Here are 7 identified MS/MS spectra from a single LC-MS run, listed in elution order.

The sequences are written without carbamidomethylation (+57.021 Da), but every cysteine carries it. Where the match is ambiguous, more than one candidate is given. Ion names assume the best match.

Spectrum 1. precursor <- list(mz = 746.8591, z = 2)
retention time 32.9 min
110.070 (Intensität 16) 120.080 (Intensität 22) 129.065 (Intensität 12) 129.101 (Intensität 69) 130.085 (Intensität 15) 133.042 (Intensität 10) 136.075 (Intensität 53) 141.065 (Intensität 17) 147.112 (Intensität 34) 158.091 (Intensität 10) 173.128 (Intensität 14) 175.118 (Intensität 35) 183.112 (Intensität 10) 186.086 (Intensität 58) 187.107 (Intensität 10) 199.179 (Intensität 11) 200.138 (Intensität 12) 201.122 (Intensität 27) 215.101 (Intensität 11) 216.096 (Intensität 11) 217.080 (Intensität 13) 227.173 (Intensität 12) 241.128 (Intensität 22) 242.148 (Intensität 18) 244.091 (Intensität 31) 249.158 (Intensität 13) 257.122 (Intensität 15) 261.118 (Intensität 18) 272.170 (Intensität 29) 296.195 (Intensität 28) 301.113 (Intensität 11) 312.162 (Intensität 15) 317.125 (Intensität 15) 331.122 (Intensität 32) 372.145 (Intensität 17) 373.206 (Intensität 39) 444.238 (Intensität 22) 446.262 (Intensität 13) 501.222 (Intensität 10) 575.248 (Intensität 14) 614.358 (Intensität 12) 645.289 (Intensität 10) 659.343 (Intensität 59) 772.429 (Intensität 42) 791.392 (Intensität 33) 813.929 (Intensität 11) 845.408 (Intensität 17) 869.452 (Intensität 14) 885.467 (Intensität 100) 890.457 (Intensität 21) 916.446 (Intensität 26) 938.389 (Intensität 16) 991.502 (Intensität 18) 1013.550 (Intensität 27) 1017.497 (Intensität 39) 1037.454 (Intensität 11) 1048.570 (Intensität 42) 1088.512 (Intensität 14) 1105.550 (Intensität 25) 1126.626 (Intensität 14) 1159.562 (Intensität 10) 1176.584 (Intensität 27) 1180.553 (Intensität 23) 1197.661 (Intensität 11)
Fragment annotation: y1-H2O (129.101), y1-NH3 (130.085), y1 (147.112), a3 (158.091), b3 (186.086), b4 (317.125), y4 (446.262), y7 (791.392), y8 (890.457), y9 (991.502), y10-NH3 (1088.512), y10 (1105.550), y11-NH3 (1159.562), y11 (1176.584)
Matches:
1) GGAMANTVMDVEAVK (confident)
Another precursor seems to contribute: AGDQIQSGVDAAIKPGNTLPMR [z=3] - b2 (129.065), y1 (175.118), b3 (244.091), y9 (1013.550), y10 (1126.626), y11 (1197.661)

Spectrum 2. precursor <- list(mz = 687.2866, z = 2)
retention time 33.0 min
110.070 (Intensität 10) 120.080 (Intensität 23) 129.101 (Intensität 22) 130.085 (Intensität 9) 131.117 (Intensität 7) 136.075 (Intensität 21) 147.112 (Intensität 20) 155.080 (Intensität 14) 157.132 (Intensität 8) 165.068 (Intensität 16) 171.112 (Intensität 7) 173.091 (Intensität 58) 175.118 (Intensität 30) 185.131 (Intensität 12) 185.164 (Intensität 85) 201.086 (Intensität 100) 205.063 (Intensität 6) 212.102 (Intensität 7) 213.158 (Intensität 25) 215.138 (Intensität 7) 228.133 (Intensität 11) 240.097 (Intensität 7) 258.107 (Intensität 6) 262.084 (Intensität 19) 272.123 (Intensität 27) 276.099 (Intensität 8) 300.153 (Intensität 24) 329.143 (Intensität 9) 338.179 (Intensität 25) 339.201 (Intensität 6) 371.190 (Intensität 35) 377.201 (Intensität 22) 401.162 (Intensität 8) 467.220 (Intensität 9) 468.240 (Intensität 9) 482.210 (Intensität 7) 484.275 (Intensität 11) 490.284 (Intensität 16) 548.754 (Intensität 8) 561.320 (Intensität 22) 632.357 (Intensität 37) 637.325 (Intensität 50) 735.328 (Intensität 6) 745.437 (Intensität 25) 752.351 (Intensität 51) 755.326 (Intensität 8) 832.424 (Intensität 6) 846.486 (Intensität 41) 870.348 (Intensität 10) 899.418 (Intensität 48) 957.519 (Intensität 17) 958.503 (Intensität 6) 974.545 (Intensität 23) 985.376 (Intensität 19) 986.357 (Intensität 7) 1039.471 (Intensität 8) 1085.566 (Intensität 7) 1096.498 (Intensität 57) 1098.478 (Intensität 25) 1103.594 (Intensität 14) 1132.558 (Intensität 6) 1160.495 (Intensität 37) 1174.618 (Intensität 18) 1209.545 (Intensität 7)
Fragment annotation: imm F (120.080), y1 (175.118), b2-CH4SO (212.102), b2 (276.099), y3 (482.210), y5 (755.326), y6 (870.348), y7 (985.376), y8 (1098.478)
Matches:
1) M(ox)QLDDCLFCR (fairly confident)
Another precursor seems to contribute: AEAEQTLAALTEK [z=2] - y1 (147.112), b2 (201.086), b3 (272.123), y3 (377.201), b4 (401.162), y4 (490.284), y5 (561.320), y6 (632.357), y7 (745.437), y8 (846.486), y9 (974.545), y11 (1174.618)

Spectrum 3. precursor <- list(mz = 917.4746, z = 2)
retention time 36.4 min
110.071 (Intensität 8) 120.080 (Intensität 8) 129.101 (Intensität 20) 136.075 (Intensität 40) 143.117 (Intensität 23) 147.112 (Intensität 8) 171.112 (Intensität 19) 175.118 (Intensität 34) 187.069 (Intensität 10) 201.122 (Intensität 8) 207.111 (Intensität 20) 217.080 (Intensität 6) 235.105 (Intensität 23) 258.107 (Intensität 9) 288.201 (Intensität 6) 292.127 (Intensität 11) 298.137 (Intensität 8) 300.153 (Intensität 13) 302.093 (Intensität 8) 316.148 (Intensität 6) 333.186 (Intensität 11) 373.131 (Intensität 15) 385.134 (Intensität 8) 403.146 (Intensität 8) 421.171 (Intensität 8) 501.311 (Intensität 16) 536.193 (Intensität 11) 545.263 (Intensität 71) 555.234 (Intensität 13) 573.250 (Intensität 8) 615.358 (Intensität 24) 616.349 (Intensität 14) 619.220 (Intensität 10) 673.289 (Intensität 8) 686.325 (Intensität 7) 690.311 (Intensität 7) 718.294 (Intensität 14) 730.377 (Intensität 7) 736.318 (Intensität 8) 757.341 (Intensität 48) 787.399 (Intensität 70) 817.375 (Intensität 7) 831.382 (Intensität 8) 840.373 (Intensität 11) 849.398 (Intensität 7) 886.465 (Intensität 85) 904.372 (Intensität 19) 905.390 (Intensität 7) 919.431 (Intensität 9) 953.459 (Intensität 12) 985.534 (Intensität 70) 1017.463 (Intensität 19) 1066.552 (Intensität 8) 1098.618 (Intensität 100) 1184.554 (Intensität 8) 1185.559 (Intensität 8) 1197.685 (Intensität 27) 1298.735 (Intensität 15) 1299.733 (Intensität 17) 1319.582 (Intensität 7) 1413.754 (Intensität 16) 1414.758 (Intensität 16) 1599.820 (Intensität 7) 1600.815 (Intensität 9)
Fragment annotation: imm Y (136.075), y1 (175.118), internal GE (187.069), internal TV (201.122), a2 (207.111), internal DT (217.080), b2 (235.105), internal AGE (258.107), y2 (288.201), b3 (292.127), internal DTV-H2O (298.137), internal GED (302.093), internal DTV (316.148), internal AGED (373.131), internal GEDT (403.146), b4 (421.171), y4 (501.311), b5 (536.193), y5 (615.358), b7-H2O (718.294), y6 (730.377), y7 (787.399), b8-H2O (831.382), b8 (849.398), y8 (886.465), y9 (985.534), y10 (1098.618), y11 (1197.685), y12 (1298.735), y12 isotope (1299.733), y13 (1413.754), y13 isotope (1414.758), y15 (1599.820), y15 isotope (1600.815)
Matches:
1) YAGEDTVLVVGDNNVIR (confident)
Another precursor seems to contribute: GIEASDMLLM(ox)PDPDSAR [z=2] - b2 (171.112), b3 (300.153), y3 (333.186), y5 (545.263), b6 (573.250), y7 (757.341), b8 (817.375), y8 (904.372), y9 (1017.463)

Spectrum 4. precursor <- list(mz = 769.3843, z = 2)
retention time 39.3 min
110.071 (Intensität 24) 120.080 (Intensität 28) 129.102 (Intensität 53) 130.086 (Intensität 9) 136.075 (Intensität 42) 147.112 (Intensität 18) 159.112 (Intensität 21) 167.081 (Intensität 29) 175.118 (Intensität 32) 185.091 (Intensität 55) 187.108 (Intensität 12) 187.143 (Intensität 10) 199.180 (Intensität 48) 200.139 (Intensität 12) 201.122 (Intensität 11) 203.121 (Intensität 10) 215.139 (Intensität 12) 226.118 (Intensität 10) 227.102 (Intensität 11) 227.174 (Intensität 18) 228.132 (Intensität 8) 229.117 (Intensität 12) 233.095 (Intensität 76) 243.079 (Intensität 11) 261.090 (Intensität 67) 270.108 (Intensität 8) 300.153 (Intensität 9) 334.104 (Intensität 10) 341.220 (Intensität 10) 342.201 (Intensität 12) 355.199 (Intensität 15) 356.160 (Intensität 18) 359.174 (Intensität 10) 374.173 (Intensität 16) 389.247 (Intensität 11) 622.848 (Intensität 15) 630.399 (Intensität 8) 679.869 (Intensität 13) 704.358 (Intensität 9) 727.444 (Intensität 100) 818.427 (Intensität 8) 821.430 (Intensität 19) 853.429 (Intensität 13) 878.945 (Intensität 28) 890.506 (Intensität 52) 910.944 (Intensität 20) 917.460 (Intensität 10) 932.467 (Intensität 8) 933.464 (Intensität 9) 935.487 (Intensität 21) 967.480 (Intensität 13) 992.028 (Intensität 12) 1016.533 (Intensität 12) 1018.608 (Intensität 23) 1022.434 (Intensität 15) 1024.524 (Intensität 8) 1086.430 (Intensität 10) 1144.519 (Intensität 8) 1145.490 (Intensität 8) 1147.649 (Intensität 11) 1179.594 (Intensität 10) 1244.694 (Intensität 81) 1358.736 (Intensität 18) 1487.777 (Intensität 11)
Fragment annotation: imm Y (136.075), y1 (175.118), a2 (203.121), b3 (359.174), y8 (917.460), y9 (1016.533), y10 (1179.594)
Matches:
1) MVQYVDDLTANIR (fairly confident)
Another precursor seems to contribute: EMLLDAM(ox)ENPEKYPQLTIR [z=3] - b2 (261.090), b3 (374.173), y3 (389.247), y6 (727.444), y7 (890.506), y9 (1147.649), y10 (1244.694), y11 (1358.736), y12 (1487.777)

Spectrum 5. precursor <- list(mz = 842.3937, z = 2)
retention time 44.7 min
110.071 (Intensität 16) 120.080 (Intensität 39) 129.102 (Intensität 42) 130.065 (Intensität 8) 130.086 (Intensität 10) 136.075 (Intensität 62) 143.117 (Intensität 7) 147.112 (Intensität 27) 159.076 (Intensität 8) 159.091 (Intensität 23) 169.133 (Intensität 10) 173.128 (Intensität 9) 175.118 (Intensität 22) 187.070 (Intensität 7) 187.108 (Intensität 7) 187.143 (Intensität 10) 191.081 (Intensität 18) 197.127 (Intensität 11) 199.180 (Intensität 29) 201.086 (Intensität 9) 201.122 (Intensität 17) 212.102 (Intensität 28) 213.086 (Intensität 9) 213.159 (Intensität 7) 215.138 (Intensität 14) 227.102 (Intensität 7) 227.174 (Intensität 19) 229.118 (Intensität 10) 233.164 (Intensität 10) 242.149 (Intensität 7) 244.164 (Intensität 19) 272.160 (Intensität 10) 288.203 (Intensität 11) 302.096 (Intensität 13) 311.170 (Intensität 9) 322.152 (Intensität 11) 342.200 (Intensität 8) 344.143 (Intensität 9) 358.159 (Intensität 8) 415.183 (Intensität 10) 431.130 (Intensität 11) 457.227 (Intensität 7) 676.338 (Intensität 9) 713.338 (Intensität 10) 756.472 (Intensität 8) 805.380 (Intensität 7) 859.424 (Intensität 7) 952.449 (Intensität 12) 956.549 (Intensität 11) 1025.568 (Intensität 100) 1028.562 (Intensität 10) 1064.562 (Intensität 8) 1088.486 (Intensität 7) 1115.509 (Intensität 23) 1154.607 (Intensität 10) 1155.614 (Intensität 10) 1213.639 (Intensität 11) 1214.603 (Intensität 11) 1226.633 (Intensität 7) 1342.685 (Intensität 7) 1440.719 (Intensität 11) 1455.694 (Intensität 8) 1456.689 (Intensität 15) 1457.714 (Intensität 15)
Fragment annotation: imm H (110.071), imm F (120.080), y1-H2O (129.102), y1-NH3 (130.086), imm Y (136.075), y1 (147.112), internal PNV (311.170), y6 (676.338), y12++ (713.338), y7 (805.380), y8 (952.449), y9 (1115.509)
Matches:
1) (pyro)-QFPNVYFEHATGYK (confident)

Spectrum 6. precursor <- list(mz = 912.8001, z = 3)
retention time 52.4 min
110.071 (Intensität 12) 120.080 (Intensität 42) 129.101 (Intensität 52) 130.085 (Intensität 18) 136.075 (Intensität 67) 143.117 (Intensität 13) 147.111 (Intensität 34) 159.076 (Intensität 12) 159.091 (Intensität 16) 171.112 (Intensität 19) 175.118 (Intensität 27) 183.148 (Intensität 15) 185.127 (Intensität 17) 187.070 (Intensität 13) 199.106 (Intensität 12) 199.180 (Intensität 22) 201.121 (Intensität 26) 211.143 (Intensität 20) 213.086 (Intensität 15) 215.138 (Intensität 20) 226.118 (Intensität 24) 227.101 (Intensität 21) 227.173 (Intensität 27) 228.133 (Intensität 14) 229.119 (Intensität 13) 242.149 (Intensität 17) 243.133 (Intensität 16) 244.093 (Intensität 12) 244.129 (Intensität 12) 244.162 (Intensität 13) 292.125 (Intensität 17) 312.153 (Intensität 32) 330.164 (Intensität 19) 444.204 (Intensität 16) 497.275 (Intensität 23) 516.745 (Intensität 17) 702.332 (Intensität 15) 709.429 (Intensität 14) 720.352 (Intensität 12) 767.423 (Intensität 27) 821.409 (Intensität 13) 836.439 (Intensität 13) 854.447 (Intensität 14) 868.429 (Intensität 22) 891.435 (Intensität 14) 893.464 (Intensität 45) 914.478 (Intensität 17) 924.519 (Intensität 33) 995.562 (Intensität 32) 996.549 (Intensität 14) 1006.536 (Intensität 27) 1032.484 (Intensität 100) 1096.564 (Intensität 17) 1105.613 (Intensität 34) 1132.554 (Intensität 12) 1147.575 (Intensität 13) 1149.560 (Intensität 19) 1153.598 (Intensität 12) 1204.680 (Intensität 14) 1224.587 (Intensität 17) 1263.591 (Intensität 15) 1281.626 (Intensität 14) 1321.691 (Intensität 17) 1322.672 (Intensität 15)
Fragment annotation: imm H (110.071), y1-H2O (129.101), y1-NH3 (130.085), y1 (147.111), b4 (444.204), y5 (497.275), y7 (709.429), b7 (767.423), b8-H2O (836.439), b8 (854.447), y9 (924.519), y10 (995.562), b11 (1153.598)
Matches:
1) KADEPLLSLEGMDNDLASQLVGHGVK (fairly confident)

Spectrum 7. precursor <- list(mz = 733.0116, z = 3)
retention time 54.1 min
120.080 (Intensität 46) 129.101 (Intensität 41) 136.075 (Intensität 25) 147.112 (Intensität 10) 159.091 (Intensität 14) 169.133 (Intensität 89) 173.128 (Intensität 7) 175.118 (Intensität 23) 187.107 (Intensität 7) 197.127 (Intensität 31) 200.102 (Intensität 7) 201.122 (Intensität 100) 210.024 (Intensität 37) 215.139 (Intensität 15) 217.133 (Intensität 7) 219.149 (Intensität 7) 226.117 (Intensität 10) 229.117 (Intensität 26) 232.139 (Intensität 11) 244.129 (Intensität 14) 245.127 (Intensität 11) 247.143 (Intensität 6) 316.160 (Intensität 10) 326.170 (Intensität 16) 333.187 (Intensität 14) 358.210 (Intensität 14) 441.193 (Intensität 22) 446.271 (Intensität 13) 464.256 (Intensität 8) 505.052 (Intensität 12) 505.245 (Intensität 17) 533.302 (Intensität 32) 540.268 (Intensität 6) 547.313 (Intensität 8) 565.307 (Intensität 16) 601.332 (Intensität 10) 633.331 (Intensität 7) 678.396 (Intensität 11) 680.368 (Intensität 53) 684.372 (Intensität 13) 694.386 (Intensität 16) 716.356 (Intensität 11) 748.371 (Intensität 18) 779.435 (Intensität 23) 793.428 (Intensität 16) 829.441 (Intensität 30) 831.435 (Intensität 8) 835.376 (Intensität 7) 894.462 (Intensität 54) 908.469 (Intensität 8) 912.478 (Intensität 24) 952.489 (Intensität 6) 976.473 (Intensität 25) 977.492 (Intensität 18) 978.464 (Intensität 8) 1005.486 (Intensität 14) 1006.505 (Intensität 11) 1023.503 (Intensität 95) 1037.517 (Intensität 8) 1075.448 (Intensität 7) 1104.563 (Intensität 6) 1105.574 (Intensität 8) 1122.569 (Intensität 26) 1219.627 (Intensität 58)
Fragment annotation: imm F (120.080), imm W (159.091), y1 (175.118), internal TAA-H2O (226.117), internal TAA (244.129), y4 (464.256), y5 (565.307), y6 (678.396), y7 (793.428), y8 (894.462), y9-H2O (1005.486), y9 (1023.503), b9 (1075.448), y10-H2O (1104.563), y10-H2O isotope (1105.574), y10 (1122.569)
Matches:
1) MKDDAWNDVVETDLTAAFR (fairly confident)

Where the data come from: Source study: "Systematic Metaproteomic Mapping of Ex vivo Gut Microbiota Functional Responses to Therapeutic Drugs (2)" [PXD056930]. Conditions of this sample: organism: human gut metagenome; material: feces (ex vivo cultured gut microbiota). Protease for the digest: trypsin. The mass spectrometer used was Orbitrap Exploris 480, with HCD as the fragmentation method.